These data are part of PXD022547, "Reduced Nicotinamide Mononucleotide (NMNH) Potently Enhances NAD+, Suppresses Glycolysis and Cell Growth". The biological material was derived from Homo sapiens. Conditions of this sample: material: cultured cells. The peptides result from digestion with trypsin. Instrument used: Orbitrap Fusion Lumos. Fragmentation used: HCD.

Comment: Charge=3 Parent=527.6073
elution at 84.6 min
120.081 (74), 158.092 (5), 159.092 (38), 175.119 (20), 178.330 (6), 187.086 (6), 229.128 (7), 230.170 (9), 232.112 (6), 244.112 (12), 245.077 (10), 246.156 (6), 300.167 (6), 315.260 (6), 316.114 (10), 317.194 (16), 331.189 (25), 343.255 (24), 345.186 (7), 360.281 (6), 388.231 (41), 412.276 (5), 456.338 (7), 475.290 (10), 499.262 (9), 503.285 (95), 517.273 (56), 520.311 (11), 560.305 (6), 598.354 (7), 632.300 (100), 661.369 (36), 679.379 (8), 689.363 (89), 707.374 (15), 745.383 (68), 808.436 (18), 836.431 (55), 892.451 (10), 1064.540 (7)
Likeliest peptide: (tmt)-LC(cam)WFLDEAAAR
P(correct): 0.99
PTMs: a TMT 6/10/11-plex tag on the N-terminus and carbamidomethylation on C2; Formula: C69[13C]4H110N17[15N]O19S; Monoisotopic mass: 1579.8020 Da; Share of listed intensity explained: 87%; Bonds covered: 10 of 10; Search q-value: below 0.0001; From protein: 6-phosphogluconolactonase (PGLS, O95336); Location: 236-246; Organism: Homo sapiens; Order not shown by the fragments: none
Explained peaks:
* 175.119 = y1
* 246.156 = y2
* 317.194 = y3
* 388.231 = y4
* 517.273 = y5
* 632.300 = y6
* 745.383 = y7
* 892.451 = y8
* 343.255 = b1
* 503.285 = b2
* 689.363 = b3
* 836.431 = b4
* 1064.540 = b6
* 158.092 = y1-NH3
* 229.128 = y2-NH3
* 300.167 = y3-NH3
* 499.262 = y5-H2O
* 315.260 = a1
* 475.290 = a2
* 661.369 = a3
* 808.436 = a4
* 245.077 = internal-DE
* 316.114 = internal-DEA
* 120.081 = immonium F
* 159.092 = immonium W
* 230.170 = intact tag